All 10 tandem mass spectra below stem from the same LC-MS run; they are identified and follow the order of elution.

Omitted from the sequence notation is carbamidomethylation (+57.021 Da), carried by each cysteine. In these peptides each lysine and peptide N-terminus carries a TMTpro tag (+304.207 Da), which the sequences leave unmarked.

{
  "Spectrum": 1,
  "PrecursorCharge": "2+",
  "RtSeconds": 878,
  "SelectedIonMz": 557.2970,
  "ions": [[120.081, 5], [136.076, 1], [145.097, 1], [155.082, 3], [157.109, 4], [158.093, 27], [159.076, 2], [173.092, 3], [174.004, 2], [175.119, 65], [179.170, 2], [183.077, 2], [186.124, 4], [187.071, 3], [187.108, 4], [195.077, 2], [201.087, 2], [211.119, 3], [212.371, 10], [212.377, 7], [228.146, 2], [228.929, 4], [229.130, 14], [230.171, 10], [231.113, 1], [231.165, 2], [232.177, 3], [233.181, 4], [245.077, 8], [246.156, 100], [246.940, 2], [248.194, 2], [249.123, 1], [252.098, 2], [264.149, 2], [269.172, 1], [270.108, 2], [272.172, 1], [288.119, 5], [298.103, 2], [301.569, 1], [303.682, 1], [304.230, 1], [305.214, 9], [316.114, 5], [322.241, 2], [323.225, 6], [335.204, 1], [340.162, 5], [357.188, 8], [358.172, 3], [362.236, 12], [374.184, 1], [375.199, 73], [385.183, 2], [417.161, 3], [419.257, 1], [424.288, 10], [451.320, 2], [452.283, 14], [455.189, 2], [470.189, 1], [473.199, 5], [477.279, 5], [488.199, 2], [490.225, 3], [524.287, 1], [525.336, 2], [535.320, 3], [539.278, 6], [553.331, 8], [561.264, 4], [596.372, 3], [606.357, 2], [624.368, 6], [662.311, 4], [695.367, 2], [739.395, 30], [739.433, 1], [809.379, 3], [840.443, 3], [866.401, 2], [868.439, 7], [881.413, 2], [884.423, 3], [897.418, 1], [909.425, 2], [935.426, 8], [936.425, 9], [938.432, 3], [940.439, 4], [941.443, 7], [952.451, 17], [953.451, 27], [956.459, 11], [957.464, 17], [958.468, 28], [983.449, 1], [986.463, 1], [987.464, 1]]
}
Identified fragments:
| m/z | ion |
|---|---|
| 175.119 | y1 |
| 246.156 | y2 |
| 375.199 | y3 |
| 490.225 | y4 |
| 561.264 | y5 |
| 662.311 | y6 |
| 452.283 | b1 |
| 553.331 | b2 |
| 624.368 | b3 |
| 739.395 | b4 |
| 868.439 | b5 |
| 157.109 | y1-H2O |
| 158.093 | y1-NH3 |
| 228.146 | y2-H2O |
| 229.130 | y2-NH3 |
| 357.188 | y3-H2O |
| 358.172 | y3-NH3 |
| 473.199 | y4-NH3 |
| 535.320 | b2-H2O |
| 606.357 | b3-H2O |
| 424.288 | a1 |
| 525.336 | a2 |
| 596.372 | a3 |
| 840.443 | a5 |
| 145.097 | int TA-CO |
| 155.082 | int TA-H2O |
| 159.076 | int AD-CO |
| 173.092 | int TA |
| 183.077 | int EA-H2O |
| 187.071 | int AD |
| 201.087 | int EA |
| 245.077 | int DE |
| 270.108 | int TAD-H2O |
| 288.119 | int TAD |
| 298.103 | int ADE-H2O |
| 316.114 | int ADE |
| 417.161 | int TADE |
| 120.081 | immonium F |
| 305.214 | intact tag |
Matches:
  FTADEAR, 99%
PTMs: only the fixed ones; Calculated mass: 1112.5787 Da; Precursor error: +0.7 ppm; Bonds covered: 6 of 6; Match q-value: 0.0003; Taxon: Rattus norvegicus

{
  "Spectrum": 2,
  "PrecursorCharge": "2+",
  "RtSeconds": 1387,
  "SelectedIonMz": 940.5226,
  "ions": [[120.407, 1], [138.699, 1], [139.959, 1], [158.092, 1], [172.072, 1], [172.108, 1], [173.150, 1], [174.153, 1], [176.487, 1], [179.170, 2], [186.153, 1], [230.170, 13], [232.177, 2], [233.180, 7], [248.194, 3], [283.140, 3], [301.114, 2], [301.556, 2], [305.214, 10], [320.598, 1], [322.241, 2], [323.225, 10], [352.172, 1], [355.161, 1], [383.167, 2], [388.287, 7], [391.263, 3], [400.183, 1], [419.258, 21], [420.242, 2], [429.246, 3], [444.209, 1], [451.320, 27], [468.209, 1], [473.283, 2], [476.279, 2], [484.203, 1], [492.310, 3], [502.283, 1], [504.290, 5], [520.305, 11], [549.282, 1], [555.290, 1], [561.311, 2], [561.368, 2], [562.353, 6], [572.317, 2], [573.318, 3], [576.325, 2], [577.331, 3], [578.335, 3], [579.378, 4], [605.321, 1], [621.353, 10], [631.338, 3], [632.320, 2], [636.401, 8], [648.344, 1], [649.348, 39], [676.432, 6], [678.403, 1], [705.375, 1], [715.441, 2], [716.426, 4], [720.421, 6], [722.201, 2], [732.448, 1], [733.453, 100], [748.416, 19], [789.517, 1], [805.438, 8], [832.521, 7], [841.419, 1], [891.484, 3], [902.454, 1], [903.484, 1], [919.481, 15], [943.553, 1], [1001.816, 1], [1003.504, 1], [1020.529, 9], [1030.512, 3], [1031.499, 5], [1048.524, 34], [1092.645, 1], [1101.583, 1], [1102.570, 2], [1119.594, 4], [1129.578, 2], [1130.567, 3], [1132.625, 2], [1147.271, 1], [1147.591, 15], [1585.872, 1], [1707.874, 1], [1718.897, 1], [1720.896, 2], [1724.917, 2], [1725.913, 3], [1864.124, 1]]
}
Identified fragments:
| m/z | ion |
|---|---|
| 451.320 | y1 |
| 579.378 | y2 |
| 636.401 | y3 |
| 733.453 | y4 |
| 832.521 | y5 |
| 1132.625 | y8 |
| 419.258 | b1 |
| 520.305 | b2 |
| 649.348 | b3 |
| 748.416 | b4 |
| 805.438 | b5 |
| 919.481 | b6 |
| 1048.524 | b7 |
| 1147.591 | b8 |
| 561.368 | y2-H2O |
| 562.353 | y2-NH3 |
| 715.441 | y4-H2O |
| 716.426 | y4-NH3 |
| 943.553 | y6-H2O |
| 631.338 | b3-H2O |
| 632.320 | b3-NH3 |
| 902.454 | b6-NH3 |
| 1030.512 | b7-H2O |
| 1031.499 | b7-NH3 |
| 1129.578 | b8-H2O |
| 1130.567 | b8-NH3 |
| 391.263 | a1 |
| 492.310 | a2 |
| 621.353 | a3 |
| 720.421 | a4 |
| 891.484 | a6 |
| 1020.529 | a7 |
| 1119.594 | a8 |
| 172.072 | int GN |
| 283.140 | int PGQ |
| 301.114 | int GNE |
| 400.183 | int EVGN |
| 305.214 | intact tag |
Matches:
  NTEVGNEVPGQK, 99%
PTMs: only the fixed ones; Calculated mass: 1879.0296 Da; Precursor error: +0.5 ppm; Bonds covered: 11 of 11; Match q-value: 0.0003

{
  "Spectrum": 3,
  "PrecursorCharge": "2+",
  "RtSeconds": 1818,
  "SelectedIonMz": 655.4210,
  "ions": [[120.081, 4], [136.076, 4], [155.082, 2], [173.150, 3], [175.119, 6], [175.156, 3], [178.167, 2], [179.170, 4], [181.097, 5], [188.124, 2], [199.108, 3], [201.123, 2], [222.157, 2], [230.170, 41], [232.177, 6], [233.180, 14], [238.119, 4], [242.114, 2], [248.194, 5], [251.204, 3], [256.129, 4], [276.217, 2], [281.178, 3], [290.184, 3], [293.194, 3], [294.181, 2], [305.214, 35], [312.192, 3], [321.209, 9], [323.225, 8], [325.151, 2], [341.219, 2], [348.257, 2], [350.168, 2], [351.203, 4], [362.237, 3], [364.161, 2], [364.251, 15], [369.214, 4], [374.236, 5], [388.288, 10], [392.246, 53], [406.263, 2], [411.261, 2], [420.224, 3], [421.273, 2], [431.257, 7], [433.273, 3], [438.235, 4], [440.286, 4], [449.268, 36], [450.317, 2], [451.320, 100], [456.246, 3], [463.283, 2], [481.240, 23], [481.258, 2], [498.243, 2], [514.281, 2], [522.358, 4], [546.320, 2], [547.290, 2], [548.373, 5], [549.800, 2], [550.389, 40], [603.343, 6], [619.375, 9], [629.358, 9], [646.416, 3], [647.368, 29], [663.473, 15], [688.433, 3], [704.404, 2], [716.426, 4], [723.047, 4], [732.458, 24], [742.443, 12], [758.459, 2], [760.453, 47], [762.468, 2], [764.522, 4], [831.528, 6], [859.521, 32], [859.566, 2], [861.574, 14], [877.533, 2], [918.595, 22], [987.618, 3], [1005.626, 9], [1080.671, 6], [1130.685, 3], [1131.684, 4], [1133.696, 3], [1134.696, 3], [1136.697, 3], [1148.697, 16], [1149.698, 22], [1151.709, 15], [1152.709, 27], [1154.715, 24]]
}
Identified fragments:
| m/z | ion |
|---|---|
| 451.320 | y1 |
| 550.389 | y2 |
| 663.473 | y3 |
| 764.522 | y4 |
| 861.574 | y5 |
| 918.595 | y6 |
| 392.246 | b1 |
| 449.268 | b2 |
| 546.320 | b3 |
| 647.368 | b4 |
| 760.453 | b5 |
| 859.521 | b6 |
| 431.257 | b2-H2O |
| 629.358 | b4-H2O |
| 742.443 | b5-H2O |
| 364.251 | a1 |
| 421.273 | a2 |
| 619.375 | a4 |
| 732.458 | a5 |
| 831.528 | a6 |
| 646.416 | p-H2O^2 |
| 155.082 | int GP |
| 181.097 | int PT-H2O |
| 199.108 | int PT |
| 238.119 | int GPT-H2O |
| 256.129 | int GPT |
| 294.181 | int PTL-H2O |
| 312.192 | int PTL |
| 369.214 | int GPTL |
| 411.261 | int PTLV |
| 305.214 | intact tag |
Matches:
  SGPTLVK, 99%
PTMs: only the fixed ones; Calculated mass: 1308.8262 Da; Precursor error: +0.9 ppm; Bonds covered: 6 of 6; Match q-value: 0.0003; Taxon: Rattus norvegicus

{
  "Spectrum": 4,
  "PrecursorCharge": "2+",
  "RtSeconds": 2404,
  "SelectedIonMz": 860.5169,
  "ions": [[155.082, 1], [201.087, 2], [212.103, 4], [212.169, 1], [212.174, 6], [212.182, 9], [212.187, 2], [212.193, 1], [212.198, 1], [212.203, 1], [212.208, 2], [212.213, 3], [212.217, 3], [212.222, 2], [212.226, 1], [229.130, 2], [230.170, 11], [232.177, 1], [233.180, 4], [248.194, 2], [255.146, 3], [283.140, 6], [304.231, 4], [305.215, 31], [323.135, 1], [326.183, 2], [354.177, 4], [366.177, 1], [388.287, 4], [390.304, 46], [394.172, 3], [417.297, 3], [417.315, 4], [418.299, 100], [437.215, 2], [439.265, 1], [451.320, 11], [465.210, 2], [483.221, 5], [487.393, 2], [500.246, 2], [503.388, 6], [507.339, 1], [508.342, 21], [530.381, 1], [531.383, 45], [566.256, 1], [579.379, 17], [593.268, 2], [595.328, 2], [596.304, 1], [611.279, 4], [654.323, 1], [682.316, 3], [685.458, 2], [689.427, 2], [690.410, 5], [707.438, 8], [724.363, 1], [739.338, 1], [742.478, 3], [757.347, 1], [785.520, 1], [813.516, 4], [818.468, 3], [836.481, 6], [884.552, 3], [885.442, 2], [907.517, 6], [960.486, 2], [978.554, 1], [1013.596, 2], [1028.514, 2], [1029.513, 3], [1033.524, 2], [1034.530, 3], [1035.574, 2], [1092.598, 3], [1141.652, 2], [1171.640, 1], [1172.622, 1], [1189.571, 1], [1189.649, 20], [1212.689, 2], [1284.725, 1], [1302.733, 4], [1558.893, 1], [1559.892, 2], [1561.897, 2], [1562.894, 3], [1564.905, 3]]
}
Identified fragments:
| m/z | ion |
|---|---|
| 451.320 | y1 |
| 508.342 | y2 |
| 579.379 | y3 |
| 707.438 | y4 |
| 836.481 | y5 |
| 907.517 | y6 |
| 978.554 | y7 |
| 1035.574 | y8 |
| 1092.598 | y9 |
| 1189.649 | y10 |
| 595.328 | y10^2 |
| 1302.733 | y11 |
| 418.299 | b1 |
| 531.383 | b2 |
| 685.458 | b4 |
| 742.478 | b5 |
| 813.516 | b6 |
| 884.552 | b7 |
| 1013.596 | b8 |
| 1141.652 | b9 |
| 1212.689 | b10 |
| 689.427 | y4-H2O |
| 690.410 | y4-NH3 |
| 818.468 | y5-H2O |
| 1171.640 | y10-H2O |
| 1172.622 | y10-NH3 |
| 1284.725 | y11-H2O |
| 390.304 | a1 |
| 503.388 | a2 |
| 785.520 | a6 |
| 155.082 | int PG |
| 201.087 | int AE |
| 212.103 | int PGG |
| 283.140 | int PGGA |
| 354.177 | int PGGAA |
| 483.221 | int PGGAAE |
| 305.215 | intact tag |
Matches:
  ILPGGAAEQAGK, 99%
PTMs: only the fixed ones; Calculated mass: 1719.0176 Da; Precursor error: +0.9 ppm; Bonds covered: 11 of 11; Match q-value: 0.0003; Taxon: Rattus norvegicus

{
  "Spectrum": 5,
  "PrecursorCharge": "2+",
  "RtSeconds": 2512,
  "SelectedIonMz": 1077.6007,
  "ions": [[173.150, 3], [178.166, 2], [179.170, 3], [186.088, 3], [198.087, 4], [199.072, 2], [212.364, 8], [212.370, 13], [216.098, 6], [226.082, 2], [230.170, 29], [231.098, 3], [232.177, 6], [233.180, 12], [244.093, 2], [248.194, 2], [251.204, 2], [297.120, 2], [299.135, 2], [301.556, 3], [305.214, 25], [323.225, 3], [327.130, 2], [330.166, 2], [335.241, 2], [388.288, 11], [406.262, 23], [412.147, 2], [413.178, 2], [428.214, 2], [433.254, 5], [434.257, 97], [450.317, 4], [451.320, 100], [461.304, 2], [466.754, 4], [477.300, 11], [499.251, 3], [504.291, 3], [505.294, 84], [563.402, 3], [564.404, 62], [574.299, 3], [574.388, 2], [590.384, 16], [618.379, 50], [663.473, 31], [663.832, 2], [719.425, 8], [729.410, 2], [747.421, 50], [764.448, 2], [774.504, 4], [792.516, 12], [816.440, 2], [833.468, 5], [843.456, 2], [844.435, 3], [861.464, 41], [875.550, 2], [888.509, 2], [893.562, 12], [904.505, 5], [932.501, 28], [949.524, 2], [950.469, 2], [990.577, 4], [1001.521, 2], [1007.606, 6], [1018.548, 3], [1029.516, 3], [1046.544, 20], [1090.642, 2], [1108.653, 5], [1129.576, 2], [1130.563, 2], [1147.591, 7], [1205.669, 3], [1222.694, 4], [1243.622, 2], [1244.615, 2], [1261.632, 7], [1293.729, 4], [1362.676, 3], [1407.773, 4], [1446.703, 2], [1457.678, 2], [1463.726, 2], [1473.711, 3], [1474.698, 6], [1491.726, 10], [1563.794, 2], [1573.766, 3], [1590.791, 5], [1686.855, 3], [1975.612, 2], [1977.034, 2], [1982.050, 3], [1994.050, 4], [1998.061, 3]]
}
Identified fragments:
| m/z | ion |
|---|---|
| 451.320 | y1 |
| 564.404 | y2 |
| 663.473 | y3 |
| 792.516 | y4 |
| 893.562 | y5 |
| 1007.606 | y6 |
| 1108.653 | y7 |
| 1222.694 | y8 |
| 1293.729 | y9 |
| 1407.773 | y10 |
| 434.257 | b1 |
| 505.294 | b2 |
| 618.379 | b3 |
| 747.421 | b4 |
| 861.464 | b5 |
| 932.501 | b6 |
| 1046.544 | b7 |
| 1147.591 | b8 |
| 1261.632 | b9 |
| 1362.676 | b10 |
| 1491.726 | b11 |
| 1590.791 | b12 |
| 774.504 | y4-H2O |
| 875.550 | y5-H2O |
| 990.577 | y6-NH3 |
| 1090.642 | y7-H2O |
| 1205.669 | y8-NH3 |
| 729.410 | b4-H2O |
| 843.456 | b5-H2O |
| 844.435 | b5-NH3 |
| 1029.516 | b7-NH3 |
| 1129.576 | b8-H2O |
| 1130.563 | b8-NH3 |
| 1243.622 | b9-H2O |
| 1244.615 | b9-NH3 |
| 1473.711 | b11-H2O |
| 1474.698 | b11-NH3 |
| 1573.766 | b12-NH3 |
| 1686.855 | b13-NH3 |
| 406.262 | a1 |
| 477.300 | a2 |
| 590.384 | a3 |
| 719.425 | a4 |
| 833.468 | a5 |
| 904.505 | a6 |
| 1018.548 | a7 |
| 1463.726 | a11 |
| 186.088 | int NA |
| 198.087 | int NT-H2O |
| 216.098 | int NT |
| 226.082 | int EN-H2O |
| 231.098 | int TE |
| 244.093 | int EN |
| 330.166 | int TEV |
| 428.214 | int ALEN |
| 305.214 | intact tag |
Matches:
  EALENANTNTEVLK, 99%
PTMs: only the fixed ones; Calculated mass: 2153.1825 Da; Precursor error: +2.0 ppm; Bonds covered: 13 of 13; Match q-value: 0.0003

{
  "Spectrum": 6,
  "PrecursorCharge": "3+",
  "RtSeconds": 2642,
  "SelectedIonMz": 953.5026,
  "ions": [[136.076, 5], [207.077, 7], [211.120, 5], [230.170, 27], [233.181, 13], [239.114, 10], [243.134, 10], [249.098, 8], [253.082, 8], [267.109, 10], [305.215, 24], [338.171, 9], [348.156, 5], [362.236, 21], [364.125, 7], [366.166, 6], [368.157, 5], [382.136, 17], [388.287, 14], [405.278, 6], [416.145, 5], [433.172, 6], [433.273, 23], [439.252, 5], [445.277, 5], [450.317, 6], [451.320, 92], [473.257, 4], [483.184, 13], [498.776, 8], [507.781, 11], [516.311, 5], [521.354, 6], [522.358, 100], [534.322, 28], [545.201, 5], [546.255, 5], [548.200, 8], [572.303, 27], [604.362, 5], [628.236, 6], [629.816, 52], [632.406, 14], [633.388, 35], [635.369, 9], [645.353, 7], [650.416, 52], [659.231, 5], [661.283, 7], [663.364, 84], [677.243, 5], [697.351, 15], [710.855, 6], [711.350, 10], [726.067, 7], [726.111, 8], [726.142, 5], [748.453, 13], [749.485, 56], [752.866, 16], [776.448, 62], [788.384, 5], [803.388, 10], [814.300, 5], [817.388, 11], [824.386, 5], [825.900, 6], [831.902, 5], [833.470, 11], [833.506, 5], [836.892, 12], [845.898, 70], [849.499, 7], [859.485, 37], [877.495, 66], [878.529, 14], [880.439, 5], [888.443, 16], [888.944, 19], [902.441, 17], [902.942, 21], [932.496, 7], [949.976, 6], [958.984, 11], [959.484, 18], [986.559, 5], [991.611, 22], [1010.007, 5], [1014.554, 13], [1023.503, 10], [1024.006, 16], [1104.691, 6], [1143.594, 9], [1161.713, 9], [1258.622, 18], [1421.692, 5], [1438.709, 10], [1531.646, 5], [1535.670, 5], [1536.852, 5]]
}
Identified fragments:
| m/z | ion |
|---|---|
| 451.320 | y1 |
| 522.358 | y2 |
| 650.416 | y3 |
| 749.485 | y4 |
| 878.529 | y5 |
| 991.611 | y6 |
| 1104.691 | y7 |
| 1161.713 | y8 |
| 362.236 | b1 |
| 433.273 | b2 |
| 534.322 | b3 |
| 663.364 | b4 |
| 776.448 | b5 |
| 877.495 | b6 |
| 1014.554 | b7 |
| 507.781 | b7^2 |
| 1143.594 | b8 |
| 572.303 | b8^2 |
| 1258.622 | b9 |
| 629.816 | b9^2 |
| 1421.692 | b10 |
| 711.350 | b10^2 |
| 632.406 | y3-H2O |
| 633.388 | y3-NH3 |
| 1536.852 | y11-CH4SO |
| 516.311 | b3-H2O |
| 645.353 | b4-H2O |
| 859.485 | b6-H2O |
| 498.776 | b7-H2O^2 |
| 405.278 | a2 |
| 635.369 | a4 |
| 748.453 | a5 |
| 849.499 | a6 |
| 986.559 | a7 |
| 211.120 | int TH-CO |
| 239.114 | int TH |
| 243.134 | int EL |
| 249.098 | int HE-H2O |
| 267.109 | int HE |
| 364.125 | int HED-H2O |
| 368.157 | int THE |
| 382.136 | int HED |
| 483.184 | int THED |
| 545.201 | int HEDY |
| 136.076 | immonium Y |
| 305.215 | intact tag |
Matches:
  GATELTHEDYM[Oxidation]EGILEVQAK, 90%
PTMs: oxidation on M11; Calculated mass: 2857.4665 Da; Precursor error: +6.8 ppm; Bonds covered: 18 of 19; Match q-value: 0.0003; Taxon: Rattus norvegicus

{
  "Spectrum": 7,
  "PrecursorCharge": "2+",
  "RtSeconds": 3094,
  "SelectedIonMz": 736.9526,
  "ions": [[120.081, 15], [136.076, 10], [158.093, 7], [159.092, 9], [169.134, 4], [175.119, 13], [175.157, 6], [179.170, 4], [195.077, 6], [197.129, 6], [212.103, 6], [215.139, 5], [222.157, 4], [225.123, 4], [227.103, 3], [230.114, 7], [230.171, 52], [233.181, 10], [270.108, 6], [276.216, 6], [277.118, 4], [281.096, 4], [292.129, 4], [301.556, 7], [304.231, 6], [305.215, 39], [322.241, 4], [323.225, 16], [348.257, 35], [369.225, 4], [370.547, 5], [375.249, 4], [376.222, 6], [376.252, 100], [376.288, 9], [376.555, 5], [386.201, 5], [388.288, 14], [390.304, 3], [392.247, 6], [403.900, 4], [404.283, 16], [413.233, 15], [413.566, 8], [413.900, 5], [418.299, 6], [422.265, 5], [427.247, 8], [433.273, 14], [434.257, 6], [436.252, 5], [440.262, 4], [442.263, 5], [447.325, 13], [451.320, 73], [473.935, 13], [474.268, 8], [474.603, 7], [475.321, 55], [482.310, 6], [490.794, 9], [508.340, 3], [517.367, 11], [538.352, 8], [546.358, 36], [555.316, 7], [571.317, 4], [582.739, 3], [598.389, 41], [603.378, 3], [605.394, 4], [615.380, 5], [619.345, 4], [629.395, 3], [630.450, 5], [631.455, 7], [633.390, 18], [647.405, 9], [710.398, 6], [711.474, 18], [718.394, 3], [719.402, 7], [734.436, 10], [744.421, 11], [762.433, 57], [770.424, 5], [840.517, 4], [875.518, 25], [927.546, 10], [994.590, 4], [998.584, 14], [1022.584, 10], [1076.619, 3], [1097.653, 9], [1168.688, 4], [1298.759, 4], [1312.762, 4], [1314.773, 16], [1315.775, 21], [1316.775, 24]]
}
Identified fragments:
| m/z | ion |
|---|---|
| 451.320 | y1 |
| 598.389 | y2 |
| 711.474 | y3 |
| 840.517 | y4 |
| 927.546 | y5 |
| 998.584 | y6 |
| 1097.653 | y7 |
| 376.252 | b1 |
| 475.321 | b2 |
| 546.358 | b3 |
| 633.390 | b4 |
| 762.433 | b5 |
| 875.518 | b6 |
| 1022.584 | b7 |
| 490.794 | y6-H2O^2 |
| 615.380 | b4-H2O |
| 744.421 | b5-H2O |
| 348.257 | a1 |
| 447.325 | a2 |
| 605.394 | a4 |
| 734.436 | a5 |
| 994.590 | a7 |
| 120.081 | immonium F |
| 305.215 | intact tag |
Matches:
  AVASEIFK, 99%
PTMs: only the fixed ones; Calculated mass: 1471.8896 Da; Precursor error: +0.7 ppm; Bonds covered: 7 of 7; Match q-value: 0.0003; Taxon: Rattus norvegicus

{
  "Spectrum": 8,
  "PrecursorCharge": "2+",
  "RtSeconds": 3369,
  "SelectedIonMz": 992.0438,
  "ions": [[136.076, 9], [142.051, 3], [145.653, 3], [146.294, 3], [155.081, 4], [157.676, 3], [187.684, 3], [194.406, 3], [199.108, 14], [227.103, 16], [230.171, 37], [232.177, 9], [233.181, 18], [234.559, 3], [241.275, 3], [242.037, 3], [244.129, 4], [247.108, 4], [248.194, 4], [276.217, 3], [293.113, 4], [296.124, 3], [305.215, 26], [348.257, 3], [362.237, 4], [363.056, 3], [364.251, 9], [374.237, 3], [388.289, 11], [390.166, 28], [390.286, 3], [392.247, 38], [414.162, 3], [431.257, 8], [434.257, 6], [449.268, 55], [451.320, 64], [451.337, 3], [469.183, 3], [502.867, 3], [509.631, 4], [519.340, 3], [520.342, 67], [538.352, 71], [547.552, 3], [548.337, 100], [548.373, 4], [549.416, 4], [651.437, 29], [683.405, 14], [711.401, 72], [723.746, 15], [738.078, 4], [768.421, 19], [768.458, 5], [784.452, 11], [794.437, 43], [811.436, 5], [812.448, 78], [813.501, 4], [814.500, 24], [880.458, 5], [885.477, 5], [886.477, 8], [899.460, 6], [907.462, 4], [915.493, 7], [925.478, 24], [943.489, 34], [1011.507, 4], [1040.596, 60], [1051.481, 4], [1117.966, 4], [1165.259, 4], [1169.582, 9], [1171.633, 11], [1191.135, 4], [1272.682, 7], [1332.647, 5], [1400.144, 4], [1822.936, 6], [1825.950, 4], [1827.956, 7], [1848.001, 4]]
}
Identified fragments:
| m/z | ion |
|---|---|
| 451.320 | y1 |
| 538.352 | y2 |
| 651.437 | y3 |
| 814.500 | y4 |
| 1040.596 | y6 |
| 1171.633 | y7 |
| 1272.682 | y8 |
| 392.247 | b1 |
| 449.268 | b2 |
| 548.337 | b3 |
| 711.401 | b4 |
| 812.448 | b5 |
| 943.489 | b6 |
| 1169.582 | b8 |
| 1332.647 | b9 |
| 431.257 | b2-H2O |
| 794.437 | b5-H2O |
| 925.478 | b6-H2O |
| 364.251 | a1 |
| 520.342 | a3 |
| 683.405 | a4 |
| 784.452 | a5 |
| 915.493 | a6 |
| 199.108 | int PE-CO |
| 227.103 | int PE |
| 293.113 | int EY |
| 390.166 | int PEY |
| 136.076 | immonium Y |
| 305.215 | intact tag |
Matches:
  SGVYTMPEYLSK, 99%
PTMs: only the fixed ones; Calculated mass: 1982.0680 Da; Precursor error: +2.5 ppm; Bonds covered: 10 of 11; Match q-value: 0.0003

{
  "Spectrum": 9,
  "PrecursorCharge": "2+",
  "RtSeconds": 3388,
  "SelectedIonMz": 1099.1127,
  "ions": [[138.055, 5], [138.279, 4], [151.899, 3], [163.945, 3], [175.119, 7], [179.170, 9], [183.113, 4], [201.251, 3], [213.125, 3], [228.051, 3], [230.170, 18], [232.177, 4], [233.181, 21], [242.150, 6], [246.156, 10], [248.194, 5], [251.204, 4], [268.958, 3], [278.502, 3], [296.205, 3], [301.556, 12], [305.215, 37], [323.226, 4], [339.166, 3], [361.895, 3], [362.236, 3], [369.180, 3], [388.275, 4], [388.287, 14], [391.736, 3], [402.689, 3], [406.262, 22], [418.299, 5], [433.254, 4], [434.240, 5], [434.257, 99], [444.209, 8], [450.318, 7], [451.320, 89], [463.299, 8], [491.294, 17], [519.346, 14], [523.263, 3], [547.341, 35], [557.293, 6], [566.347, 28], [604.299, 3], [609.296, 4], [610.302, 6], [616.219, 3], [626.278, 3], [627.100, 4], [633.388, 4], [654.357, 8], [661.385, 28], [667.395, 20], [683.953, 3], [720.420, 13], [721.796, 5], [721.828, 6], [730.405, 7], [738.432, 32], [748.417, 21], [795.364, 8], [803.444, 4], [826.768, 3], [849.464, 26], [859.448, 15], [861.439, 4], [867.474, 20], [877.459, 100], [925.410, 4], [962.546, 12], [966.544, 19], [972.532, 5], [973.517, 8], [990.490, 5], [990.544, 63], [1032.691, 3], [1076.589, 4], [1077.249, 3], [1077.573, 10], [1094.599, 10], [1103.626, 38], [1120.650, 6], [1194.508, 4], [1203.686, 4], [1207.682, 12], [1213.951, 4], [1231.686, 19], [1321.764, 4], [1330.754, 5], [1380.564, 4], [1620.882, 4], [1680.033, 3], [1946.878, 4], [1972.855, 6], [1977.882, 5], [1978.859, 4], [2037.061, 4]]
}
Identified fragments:
| m/z | ion |
|---|---|
| 451.320 | y1 |
| 566.347 | y2 |
| 667.395 | y3 |
| 738.432 | y4 |
| 867.474 | y5 |
| 966.544 | y6 |
| 1094.599 | y7 |
| 1207.682 | y8 |
| 434.257 | b1 |
| 547.341 | b2 |
| 661.385 | b3 |
| 748.417 | b4 |
| 877.459 | b5 |
| 990.544 | b6 |
| 1103.626 | b7 |
| 1231.686 | b8 |
| 1330.754 | b9 |
| 720.420 | y4-H2O |
| 849.464 | y5-H2O |
| 1076.589 | y7-H2O |
| 1077.573 | y7-NH3 |
| 730.405 | b4-H2O |
| 859.448 | b5-H2O |
| 972.532 | b6-H2O |
| 973.517 | b6-NH3 |
| 406.262 | a1 |
| 519.346 | a2 |
| 633.388 | a3 |
| 962.546 | a6 |
| 1203.686 | a8 |
| 242.150 | int IQ |
| 444.209 | int INSE |
| 305.215 | intact tag |
Matches:
  EINSEIIQVEATDK, 99%
PTMs: only the fixed ones; Calculated mass: 2196.2135 Da; Precursor error: -1.2 ppm; Bonds covered: 13 of 13; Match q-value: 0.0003; Taxon: Rattus norvegicus

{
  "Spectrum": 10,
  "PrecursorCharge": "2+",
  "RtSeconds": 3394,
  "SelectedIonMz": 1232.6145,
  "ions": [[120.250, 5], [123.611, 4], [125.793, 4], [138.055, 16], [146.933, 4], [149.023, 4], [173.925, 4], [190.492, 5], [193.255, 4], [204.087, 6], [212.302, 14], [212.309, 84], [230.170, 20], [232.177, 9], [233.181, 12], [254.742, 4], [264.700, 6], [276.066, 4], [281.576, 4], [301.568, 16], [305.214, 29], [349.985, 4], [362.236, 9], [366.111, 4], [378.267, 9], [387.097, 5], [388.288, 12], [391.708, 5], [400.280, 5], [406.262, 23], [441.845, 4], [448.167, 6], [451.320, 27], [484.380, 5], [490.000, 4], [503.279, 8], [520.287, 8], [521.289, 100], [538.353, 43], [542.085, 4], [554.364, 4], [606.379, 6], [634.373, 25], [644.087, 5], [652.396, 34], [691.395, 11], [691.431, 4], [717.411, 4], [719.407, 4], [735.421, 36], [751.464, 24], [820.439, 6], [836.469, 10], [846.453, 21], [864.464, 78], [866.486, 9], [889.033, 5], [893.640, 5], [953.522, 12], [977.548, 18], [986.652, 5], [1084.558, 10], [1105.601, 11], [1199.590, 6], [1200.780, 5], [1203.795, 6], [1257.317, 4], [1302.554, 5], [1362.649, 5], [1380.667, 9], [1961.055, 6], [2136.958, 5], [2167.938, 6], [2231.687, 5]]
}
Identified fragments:
| m/z | ion |
|---|---|
| 451.320 | y1 |
| 538.353 | y2 |
| 652.396 | y3 |
| 751.464 | y4 |
| 866.486 | y5 |
| 953.522 | y6 |
| 1084.558 | y7 |
| 1199.590 | y8 |
| 406.262 | b1 |
| 521.289 | b2 |
| 634.373 | b3 |
| 735.421 | b4 |
| 864.464 | b5 |
| 977.548 | b6 |
| 1105.601 | b7 |
| 1380.667 | b9 |
| 503.279 | b2-H2O |
| 717.411 | b4-H2O |
| 846.453 | b5-H2O |
| 1362.649 | b9-H2O |
| 378.267 | a1 |
| 606.379 | a3 |
| 836.469 | a5 |
| 276.066 | int CD |
| 305.214 | intact tag |
Matches:
  TDLTEIQCDMSDVNSK, 99%
PTMs: only the fixed ones; Calculated mass: 2463.2118 Da; Precursor error: +1.1 ppm; Bonds covered: 15 of 15; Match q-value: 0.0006; Taxon: Rattus norvegicus

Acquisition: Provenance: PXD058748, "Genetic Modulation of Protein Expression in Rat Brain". Organism(s): Rattus norvegicus. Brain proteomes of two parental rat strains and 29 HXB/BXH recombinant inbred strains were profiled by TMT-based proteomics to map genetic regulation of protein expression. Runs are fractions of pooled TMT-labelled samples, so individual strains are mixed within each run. Sample conditions: material: whole brain. The enzyme used for digestion was trypsin. Precursors were fragmented using HCD; instrument: Orbitrap Fusion.